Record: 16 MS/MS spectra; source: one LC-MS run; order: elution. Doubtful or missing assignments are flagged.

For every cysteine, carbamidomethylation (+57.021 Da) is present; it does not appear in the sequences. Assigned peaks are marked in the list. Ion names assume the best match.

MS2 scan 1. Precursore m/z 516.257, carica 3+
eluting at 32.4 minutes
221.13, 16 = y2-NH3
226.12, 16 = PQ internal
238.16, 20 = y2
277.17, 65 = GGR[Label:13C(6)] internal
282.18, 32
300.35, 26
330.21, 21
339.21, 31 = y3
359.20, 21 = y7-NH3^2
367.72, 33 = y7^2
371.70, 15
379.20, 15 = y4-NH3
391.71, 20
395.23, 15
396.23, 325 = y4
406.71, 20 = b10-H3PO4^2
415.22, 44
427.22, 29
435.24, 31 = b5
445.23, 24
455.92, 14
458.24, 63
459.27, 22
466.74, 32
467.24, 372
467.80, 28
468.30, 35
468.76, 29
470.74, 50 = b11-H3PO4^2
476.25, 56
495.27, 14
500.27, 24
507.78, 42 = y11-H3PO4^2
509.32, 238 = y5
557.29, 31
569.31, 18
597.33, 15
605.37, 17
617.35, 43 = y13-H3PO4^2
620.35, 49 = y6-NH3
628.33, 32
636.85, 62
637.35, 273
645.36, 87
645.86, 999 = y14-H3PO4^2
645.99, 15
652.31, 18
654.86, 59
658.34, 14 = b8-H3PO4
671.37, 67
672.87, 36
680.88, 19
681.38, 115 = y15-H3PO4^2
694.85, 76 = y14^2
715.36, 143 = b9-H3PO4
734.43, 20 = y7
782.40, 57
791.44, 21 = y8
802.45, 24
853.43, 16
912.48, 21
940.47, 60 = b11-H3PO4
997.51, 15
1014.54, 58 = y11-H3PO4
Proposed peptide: SAGGR[Label:13C(6)]PGS[Phospho]GPQLGTGR[Label:13C(6)]
Match confidence: 99%
Modifications: a heavy SILAC label on R5, phosphorylation on S8 and a heavy SILAC label on R16; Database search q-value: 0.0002; Organism: Homo sapiens; Measured neutral mass: 1545.749 Da; Residues whose order the peaks leave open: S1-A2, G3-R5, P6-S8, P10-Q11, G15-R16

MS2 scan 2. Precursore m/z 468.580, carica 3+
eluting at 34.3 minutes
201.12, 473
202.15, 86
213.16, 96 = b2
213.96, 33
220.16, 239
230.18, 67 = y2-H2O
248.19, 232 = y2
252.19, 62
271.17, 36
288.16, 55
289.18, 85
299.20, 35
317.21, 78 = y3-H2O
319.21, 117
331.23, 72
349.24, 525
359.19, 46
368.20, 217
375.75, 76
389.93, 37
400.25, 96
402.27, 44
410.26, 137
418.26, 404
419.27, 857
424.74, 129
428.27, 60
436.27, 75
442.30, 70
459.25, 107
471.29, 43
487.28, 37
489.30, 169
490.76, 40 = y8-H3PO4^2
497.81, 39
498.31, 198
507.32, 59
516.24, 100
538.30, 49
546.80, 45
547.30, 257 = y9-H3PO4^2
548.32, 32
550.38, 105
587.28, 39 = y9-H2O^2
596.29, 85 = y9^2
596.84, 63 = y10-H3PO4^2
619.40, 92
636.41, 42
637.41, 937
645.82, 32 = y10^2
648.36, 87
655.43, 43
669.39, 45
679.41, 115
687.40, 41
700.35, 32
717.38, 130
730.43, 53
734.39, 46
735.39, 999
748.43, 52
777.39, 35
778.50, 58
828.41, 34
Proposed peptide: LVLS[Phospho]R[Label:13C(6)]DS[Phospho]K[Label:2H(4)]SPK[Label:2H(4)]
Match confidence: 45%
Next best: LVLSR[Label:13C(6)]DS[Phospho]K[Label:2H(4)]S[Phospho]PK[Label:2H(4)] (20%); LVLS[Phospho]R[Label:13C(6)]DSK[Label:2H(4)]S[Phospho]PK[Label:2H(4)] (15%); something else (20%)
Measured neutral mass: 1402.718 Da

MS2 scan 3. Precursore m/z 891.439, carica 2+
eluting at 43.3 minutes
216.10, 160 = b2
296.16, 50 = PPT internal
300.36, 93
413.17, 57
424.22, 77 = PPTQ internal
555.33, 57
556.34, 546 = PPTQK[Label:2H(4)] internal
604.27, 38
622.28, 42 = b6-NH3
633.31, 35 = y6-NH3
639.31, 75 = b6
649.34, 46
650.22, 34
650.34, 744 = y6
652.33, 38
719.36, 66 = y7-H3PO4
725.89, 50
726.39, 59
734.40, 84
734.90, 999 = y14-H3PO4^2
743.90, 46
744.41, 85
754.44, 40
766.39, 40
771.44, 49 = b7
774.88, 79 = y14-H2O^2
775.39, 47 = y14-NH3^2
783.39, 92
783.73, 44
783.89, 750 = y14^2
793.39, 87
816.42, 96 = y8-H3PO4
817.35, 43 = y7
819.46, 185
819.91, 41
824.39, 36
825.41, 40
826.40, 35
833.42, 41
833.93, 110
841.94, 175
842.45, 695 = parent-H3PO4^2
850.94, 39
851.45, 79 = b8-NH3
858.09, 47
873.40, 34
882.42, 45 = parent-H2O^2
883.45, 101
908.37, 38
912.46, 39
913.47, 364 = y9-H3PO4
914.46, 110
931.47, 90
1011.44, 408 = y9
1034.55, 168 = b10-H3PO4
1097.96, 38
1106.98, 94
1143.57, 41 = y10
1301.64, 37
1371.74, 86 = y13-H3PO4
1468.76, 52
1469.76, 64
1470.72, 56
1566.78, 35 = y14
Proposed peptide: TNPPTQK[Label:2H(4)]PPS[Phospho]PPMSGR[Label:13C(6)]
Match confidence: 90%
Modifications: a SILAC label on K7, phosphorylation on S10 and a heavy SILAC label on R16; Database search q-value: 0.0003; Organism: Homo sapiens; Measured neutral mass: 1780.863 Da; Residues whose order the peaks leave open: T1-N2, P3-Q6, P11-R16

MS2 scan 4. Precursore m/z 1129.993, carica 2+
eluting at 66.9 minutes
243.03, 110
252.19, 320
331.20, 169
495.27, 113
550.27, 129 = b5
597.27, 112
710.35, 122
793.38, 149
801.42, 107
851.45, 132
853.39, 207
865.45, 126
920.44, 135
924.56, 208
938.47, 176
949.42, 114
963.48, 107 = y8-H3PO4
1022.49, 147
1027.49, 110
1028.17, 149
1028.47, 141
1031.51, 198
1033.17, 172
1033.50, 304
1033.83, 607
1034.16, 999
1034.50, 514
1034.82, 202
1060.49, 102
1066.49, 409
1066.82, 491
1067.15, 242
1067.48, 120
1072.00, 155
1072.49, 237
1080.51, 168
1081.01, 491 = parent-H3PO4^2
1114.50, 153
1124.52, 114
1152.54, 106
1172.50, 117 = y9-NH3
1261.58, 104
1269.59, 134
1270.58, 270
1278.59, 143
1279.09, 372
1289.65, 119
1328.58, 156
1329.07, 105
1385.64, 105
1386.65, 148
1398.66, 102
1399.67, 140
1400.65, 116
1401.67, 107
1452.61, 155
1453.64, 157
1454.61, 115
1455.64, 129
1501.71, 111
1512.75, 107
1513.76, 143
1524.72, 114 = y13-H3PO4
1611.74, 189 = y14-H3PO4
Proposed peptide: ANNLHSGDNFQLNDS[Phospho]EIER[Label:13C(6)]
Match confidence: 60%
Next best: something else (40%)
Measured neutral mass: 2257.971 Da

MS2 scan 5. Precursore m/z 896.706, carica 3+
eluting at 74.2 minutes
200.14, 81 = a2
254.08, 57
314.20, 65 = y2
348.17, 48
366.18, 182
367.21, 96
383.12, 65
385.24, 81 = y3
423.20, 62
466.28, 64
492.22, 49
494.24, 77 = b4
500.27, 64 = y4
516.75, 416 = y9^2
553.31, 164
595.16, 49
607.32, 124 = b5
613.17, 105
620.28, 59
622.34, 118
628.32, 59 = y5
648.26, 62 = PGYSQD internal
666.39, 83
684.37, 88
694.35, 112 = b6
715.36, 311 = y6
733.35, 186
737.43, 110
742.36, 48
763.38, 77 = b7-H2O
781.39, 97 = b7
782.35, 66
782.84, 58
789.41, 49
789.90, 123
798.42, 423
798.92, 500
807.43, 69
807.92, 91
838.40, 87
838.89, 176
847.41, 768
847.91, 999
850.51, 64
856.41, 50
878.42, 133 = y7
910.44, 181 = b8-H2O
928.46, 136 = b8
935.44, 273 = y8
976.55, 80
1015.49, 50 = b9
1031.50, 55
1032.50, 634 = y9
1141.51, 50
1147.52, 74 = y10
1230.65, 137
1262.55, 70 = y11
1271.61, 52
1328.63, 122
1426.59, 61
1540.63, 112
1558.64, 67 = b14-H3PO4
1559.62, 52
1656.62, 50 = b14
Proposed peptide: NLEHLSSFSS[Phospho]DEDDPGYSQDAYK[Label:2H(4)]
Match confidence: 90%
Next best: NLEHLSSFS[Phospho]SDEDDPGYSQDAYK[Label:2H(4)] (10%)
Modifications: phosphorylation on S10 and a SILAC label on K23; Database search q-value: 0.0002; Organism: Homo sapiens; Measured neutral mass: 2687.096 Da; Residues whose order the peaks leave open: N1-H4, S10-E12, Y22-K23

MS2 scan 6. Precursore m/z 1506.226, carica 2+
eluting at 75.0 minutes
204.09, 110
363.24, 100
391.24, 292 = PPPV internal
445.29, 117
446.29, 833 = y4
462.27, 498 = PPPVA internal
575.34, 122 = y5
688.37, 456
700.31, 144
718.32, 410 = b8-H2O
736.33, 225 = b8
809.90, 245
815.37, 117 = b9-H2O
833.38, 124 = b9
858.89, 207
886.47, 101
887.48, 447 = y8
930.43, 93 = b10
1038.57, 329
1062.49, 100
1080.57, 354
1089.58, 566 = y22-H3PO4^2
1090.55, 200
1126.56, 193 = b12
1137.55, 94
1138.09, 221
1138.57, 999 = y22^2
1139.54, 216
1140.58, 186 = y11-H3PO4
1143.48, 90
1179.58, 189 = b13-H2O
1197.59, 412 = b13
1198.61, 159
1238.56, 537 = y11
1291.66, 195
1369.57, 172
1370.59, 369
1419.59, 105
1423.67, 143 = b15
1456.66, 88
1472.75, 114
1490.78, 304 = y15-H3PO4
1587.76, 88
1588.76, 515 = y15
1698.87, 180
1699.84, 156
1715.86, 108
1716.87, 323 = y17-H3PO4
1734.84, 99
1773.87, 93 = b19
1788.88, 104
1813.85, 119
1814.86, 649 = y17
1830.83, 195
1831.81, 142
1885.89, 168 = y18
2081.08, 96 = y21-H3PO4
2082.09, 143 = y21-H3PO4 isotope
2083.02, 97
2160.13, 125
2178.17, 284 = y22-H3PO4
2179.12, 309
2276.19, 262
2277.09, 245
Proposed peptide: YGGSVGSQPPPVAPEPGPVPSS[Phospho]PSQEPPTK[Label:2H(4)]
Match confidence: 80%
Next best: YGGSVGSQPPPVAPEPGPVPS[Phospho]SPSQEPPTK[Label:2H(4)] (10%)
Organism: Homo sapiens; Measured neutral mass: 3010.437 Da

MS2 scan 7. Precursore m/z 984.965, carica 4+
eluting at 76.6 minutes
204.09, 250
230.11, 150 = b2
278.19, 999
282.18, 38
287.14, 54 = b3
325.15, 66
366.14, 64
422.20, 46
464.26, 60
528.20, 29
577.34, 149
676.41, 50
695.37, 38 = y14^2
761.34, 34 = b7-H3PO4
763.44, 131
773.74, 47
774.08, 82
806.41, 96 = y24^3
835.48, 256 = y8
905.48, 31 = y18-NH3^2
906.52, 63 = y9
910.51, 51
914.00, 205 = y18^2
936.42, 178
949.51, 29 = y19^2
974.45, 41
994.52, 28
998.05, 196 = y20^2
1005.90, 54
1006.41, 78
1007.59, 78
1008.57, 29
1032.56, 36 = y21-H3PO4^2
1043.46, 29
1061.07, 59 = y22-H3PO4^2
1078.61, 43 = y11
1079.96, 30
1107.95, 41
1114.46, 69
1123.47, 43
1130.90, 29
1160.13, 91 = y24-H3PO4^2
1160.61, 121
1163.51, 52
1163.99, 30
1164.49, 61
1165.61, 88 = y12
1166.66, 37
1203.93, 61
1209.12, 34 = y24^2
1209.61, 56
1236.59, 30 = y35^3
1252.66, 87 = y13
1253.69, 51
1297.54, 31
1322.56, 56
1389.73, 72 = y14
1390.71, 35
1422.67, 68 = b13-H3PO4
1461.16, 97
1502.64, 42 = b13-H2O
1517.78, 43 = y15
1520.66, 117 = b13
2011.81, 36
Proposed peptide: TQGYLES[Phospho]PK[Label:2H(4)]ESSEPTGS[Phospho]PAPVIQHSSATAPSNGLSVR[Label:13C(6)]
Match confidence: 70%
Next best: TQGYLESPK[Label:2H(4)]ES[Phospho]SEPTGS[Phospho]PAPVIQHSSATAPSNGLSVR[Label:13C(6)] (10%); something else (20%)
Organism: Homo sapiens; Measured neutral mass: 3935.831 Da

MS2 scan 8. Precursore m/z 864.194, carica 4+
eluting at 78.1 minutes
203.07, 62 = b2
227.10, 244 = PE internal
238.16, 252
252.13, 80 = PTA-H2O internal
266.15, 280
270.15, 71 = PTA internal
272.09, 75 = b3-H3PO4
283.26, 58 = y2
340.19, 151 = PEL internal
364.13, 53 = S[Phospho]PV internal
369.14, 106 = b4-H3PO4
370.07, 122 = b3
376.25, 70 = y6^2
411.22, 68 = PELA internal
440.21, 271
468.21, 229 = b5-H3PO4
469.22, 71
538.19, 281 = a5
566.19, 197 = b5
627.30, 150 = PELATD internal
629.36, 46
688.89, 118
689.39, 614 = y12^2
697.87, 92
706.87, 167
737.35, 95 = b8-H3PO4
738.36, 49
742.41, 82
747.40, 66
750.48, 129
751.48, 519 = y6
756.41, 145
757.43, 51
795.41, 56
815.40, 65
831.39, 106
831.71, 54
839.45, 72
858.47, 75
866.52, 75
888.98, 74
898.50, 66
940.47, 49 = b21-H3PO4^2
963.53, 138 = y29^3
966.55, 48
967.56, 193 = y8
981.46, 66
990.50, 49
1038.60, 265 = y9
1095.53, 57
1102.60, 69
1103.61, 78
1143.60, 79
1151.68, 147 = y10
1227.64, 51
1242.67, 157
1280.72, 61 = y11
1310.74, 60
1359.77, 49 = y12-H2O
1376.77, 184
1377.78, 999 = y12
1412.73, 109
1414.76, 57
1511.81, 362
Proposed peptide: SDS[Phospho]PVPTAPTSGGPK[Label:2H(4)]PSTASAVPELATDPELEK[Label:2H(4)]K[Label:2H(4)]
Match confidence: 85%
Next best: something else (15%)
Modifications: phosphorylation on S3, a SILAC label on K15, a SILAC label on K33 and a SILAC label on K34; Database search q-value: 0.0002; Organism: Homo sapiens; Measured neutral mass: 3452.747 Da; Residues whose order the peaks leave open: S1-D2, P4-V5, P6-V22, T27-D28, P29-E32

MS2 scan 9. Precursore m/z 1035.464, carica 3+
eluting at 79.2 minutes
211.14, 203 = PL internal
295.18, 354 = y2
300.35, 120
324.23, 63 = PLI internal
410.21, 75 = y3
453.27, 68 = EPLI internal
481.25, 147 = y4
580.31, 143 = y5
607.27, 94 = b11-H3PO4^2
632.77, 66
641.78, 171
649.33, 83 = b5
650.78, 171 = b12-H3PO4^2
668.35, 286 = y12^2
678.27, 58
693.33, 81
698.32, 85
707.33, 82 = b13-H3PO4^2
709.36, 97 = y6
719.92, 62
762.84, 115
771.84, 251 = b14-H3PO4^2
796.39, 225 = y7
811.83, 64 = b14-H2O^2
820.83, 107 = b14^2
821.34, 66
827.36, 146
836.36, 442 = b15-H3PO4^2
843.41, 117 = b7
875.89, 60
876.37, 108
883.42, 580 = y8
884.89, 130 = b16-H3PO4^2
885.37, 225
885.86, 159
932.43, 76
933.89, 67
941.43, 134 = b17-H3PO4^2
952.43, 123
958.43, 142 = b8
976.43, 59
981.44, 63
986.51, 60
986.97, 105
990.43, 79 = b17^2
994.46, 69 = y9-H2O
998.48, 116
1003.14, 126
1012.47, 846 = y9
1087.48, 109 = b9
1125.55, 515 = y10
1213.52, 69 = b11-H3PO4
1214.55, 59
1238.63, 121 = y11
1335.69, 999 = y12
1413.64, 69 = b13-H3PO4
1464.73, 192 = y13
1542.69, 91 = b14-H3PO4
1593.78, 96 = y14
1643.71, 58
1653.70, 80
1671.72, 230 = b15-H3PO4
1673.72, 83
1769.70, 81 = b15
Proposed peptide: EDEIR[Label:13C(6)]GHDEGS[Phospho]SLEEPLIESSEVADNR[Label:13C(6)]
Match confidence: 85%
Next best: EDEIR[Label:13C(6)]GHDEGSS[Phospho]LEEPLIESSEVADNR[Label:13C(6)] (10%)
Modifications: a heavy SILAC label on R5, phosphorylation on S11 and a heavy SILAC label on R27; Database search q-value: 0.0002; Organism: Homo sapiens; Measured neutral mass: 3103.370 Da; Residues whose order the peaks leave open: E1-R5, G6-H7, G10-L13, N26-R27

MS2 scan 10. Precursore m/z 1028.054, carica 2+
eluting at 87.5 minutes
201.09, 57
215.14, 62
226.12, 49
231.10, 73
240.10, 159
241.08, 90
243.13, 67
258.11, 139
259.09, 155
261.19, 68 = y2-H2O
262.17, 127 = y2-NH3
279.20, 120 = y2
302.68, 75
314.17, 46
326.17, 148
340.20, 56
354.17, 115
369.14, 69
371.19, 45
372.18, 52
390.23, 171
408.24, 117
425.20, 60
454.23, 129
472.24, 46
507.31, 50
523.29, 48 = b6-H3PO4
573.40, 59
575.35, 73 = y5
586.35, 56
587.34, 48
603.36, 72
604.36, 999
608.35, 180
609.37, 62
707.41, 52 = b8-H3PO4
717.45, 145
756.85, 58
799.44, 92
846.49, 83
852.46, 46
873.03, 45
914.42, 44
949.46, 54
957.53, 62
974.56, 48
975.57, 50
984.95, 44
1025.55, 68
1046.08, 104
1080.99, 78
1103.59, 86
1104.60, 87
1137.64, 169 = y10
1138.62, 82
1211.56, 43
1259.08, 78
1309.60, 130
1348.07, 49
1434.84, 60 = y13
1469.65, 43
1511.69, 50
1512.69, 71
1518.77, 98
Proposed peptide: S[Phospho]GSPIVLALPHSQLPQAQK[Label:2H(4)]
Match confidence: 75%
Next best: SGS[Phospho]PIVLALPHSQLPQAQK[Label:2H(4)] (10%); something else (15%)
Organism: Homo sapiens; Measured neutral mass: 2054.093 Da

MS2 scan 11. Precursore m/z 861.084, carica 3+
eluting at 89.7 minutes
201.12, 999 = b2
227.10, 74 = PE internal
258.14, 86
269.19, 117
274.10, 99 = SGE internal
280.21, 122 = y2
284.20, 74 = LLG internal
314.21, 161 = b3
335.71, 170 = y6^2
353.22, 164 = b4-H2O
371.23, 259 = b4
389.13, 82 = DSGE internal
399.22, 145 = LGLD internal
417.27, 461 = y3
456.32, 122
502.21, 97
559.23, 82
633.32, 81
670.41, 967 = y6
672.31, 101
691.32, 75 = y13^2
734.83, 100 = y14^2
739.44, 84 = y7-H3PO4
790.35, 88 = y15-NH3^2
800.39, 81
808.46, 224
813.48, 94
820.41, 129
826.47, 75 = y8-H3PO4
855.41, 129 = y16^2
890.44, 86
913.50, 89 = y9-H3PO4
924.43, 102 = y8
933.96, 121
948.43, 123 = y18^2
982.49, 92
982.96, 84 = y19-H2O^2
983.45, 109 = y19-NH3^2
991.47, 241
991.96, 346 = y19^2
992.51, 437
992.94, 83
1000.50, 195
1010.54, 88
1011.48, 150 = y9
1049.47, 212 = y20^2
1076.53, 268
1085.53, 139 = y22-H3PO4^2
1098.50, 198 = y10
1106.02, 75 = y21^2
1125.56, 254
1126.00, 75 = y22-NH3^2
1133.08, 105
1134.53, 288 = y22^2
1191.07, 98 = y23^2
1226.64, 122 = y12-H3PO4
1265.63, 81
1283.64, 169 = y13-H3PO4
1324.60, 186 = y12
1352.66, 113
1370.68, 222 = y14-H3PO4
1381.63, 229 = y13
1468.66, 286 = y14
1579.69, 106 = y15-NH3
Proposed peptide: SLLGLDSGELQSGPESSSS[Phospho]PGVHVR[Label:13C(6)]
Match confidence: 95%
Modifications: phosphorylation on S19 and a heavy SILAC label on R25; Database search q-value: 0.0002; Organism: Homo sapiens; Measured neutral mass: 2580.230 Da; Residues whose order the peaks leave open: S1-L2, G8-E9, L10-Q11, P14-E15, S18-S19, P20-V22, V24-R25

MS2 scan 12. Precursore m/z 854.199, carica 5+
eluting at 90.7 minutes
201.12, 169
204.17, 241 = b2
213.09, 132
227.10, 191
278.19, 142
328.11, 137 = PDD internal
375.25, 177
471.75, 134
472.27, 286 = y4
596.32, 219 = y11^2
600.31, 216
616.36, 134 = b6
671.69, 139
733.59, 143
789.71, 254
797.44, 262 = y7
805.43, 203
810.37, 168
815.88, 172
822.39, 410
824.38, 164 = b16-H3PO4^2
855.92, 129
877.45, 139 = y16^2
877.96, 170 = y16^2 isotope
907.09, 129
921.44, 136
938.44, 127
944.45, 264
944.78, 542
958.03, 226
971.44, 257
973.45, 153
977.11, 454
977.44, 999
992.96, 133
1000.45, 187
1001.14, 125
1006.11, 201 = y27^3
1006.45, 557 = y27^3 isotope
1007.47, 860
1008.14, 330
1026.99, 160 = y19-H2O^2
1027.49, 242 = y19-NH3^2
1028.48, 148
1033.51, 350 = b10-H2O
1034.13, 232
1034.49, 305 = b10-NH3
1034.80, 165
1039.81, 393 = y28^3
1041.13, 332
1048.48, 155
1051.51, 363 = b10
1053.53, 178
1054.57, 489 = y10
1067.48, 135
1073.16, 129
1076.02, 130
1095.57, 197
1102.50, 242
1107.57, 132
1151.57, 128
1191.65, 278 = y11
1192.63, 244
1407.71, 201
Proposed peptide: AK[Label:2H(4)]PESVSTCSVTS[Phospho]PDDMSTK[Label:2H(4)]SDDSFQSLHGSLPLDSFSK[Label:2H(4)]
Match confidence: 65%
Next best: AK[Label:2H(4)]PESVSTCSVT[Phospho]SPDDMSTK[Label:2H(4)]SDDSFQSLHGSLPLDSFSK[Label:2H(4)] (10%); something else (25%)
Measured neutral mass: 4265.959 Da

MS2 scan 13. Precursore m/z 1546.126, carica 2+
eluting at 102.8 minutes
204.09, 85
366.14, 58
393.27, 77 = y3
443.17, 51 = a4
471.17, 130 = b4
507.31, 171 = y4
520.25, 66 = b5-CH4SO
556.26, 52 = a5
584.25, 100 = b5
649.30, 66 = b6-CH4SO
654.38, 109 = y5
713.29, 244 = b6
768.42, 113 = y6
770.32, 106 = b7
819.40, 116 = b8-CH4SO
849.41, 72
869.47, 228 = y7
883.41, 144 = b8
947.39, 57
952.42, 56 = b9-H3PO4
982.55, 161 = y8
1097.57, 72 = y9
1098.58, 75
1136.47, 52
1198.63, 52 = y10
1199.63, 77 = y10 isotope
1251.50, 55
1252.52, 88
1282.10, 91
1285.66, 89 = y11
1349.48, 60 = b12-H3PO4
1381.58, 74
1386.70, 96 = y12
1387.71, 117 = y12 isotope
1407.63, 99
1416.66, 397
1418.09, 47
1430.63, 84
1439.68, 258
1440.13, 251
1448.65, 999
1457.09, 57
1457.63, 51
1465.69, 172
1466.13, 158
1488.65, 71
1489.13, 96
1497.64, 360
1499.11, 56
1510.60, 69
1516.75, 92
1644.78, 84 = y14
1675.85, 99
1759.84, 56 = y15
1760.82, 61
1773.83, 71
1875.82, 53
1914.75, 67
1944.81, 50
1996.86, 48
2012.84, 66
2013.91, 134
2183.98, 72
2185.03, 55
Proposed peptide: M[Oxidation]ADHLEGLS[Phospho]S[Phospho]DDEETSTDITNFNLEK[Label:2H(4)]
Match confidence: 99%
Modifications: oxidation on M1, phosphorylation on S9, phosphorylation on S10 and a SILAC label on K26; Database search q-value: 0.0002; Organism: Homo sapiens; Measured neutral mass: 3090.237 Da; Residues whose order the peaks leave open: M1-H4, S9-D11, L24-K26

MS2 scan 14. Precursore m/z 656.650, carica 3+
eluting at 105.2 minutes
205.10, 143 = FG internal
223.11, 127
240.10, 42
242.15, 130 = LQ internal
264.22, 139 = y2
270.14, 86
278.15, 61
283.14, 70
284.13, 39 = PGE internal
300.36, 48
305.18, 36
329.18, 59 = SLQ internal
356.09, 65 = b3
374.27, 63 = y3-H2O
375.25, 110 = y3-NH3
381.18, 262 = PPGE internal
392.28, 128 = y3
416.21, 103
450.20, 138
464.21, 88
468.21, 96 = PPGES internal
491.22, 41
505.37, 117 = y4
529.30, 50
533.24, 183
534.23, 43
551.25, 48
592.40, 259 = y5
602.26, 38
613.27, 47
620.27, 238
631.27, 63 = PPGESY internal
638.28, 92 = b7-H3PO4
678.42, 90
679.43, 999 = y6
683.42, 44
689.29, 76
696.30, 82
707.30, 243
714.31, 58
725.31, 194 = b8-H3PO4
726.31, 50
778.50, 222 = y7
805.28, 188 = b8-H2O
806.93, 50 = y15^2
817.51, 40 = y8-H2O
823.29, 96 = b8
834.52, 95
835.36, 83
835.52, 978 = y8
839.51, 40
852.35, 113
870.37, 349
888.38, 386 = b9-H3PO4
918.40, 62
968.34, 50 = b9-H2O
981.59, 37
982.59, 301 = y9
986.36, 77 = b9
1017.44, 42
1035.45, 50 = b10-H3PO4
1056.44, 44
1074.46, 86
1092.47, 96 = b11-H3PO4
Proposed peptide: SST[Phospho]PPGESYFGVSSLQLK[Label:2H(4)]
Match confidence: 40%
Next best: S[Phospho]STPPGESYFGVSSLQLK[Label:2H(4)] (35%); SS[Phospho]TPPGESYFGVSSLQLK[Label:2H(4)] (25%)
Organism: Homo sapiens; Measured neutral mass: 1966.928 Da

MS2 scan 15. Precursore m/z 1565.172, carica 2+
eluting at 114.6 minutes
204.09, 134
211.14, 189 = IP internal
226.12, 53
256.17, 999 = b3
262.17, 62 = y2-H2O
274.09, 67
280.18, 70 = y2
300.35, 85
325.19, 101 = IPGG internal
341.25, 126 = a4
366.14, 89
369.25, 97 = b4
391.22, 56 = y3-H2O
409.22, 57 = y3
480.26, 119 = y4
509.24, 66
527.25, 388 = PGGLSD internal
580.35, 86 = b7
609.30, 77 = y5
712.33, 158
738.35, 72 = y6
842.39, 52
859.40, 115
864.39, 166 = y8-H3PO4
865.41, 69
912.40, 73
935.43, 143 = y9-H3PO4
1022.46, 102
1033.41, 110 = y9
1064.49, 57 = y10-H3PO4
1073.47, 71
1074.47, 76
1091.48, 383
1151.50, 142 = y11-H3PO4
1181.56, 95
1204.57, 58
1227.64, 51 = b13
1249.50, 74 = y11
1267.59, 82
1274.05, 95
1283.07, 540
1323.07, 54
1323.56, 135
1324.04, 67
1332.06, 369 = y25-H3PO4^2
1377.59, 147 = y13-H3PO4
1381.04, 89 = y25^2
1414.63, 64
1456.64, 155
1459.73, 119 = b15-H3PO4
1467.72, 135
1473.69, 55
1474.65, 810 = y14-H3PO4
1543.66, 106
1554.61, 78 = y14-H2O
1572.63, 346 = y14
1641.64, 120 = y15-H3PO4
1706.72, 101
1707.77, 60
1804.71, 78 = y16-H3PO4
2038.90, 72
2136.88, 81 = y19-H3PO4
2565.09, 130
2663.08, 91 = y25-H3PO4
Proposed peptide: AALIPGGLSDGQFYS[Phospho]PPESEAGS[Phospho]EEAEEK[Label:2H(4)]
Match confidence: 99%
Modifications: phosphorylation on S15, phosphorylation on S23 and a SILAC label on K29; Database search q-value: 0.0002; Organism: Homo sapiens; Measured neutral mass: 3128.329 Da; Residues whose order the peaks leave open: A1-L3, P5-G7, L8-F13, Y14-S15, P16-E18, S19-E20, A21-S23, E28-K29

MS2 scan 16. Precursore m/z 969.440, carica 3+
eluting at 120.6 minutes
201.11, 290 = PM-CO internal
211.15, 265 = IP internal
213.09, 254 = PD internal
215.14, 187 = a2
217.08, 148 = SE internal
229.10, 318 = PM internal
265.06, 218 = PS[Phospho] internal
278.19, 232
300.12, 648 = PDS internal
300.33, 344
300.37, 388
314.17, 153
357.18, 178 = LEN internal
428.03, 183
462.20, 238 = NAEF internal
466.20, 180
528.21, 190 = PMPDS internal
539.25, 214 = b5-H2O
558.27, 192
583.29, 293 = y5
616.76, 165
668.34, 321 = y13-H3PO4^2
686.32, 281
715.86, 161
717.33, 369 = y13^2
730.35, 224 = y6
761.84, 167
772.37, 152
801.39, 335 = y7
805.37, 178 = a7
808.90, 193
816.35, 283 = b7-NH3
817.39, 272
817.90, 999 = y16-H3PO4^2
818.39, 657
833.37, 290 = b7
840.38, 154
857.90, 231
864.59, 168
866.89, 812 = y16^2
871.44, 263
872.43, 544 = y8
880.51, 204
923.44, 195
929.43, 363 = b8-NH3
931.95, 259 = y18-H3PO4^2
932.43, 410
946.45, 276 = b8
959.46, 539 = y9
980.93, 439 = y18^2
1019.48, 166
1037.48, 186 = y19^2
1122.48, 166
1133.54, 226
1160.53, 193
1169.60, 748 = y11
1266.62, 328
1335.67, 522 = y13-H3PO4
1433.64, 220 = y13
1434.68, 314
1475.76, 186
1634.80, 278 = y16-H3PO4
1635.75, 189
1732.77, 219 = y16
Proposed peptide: ELENAEFIPMPDSPS[Phospho]PLSAAFSESEK[Label:2H(4)]
Match confidence: 90%
Modifications: phosphorylation on S15 and a SILAC label on K26; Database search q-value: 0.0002; Organism: Homo sapiens; Measured neutral mass: 2905.298 Da; Residues whose order the peaks leave open: E1-F7, P9-M10, P11-S13, P14-S15, P16-L17, S22-K26

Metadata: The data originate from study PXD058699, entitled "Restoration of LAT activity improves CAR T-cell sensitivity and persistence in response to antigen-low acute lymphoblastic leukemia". Species of origin: Homo sapiens. Digestion of the proteins employed trypsin. Instrument: Q Exactive HF-X, HCD.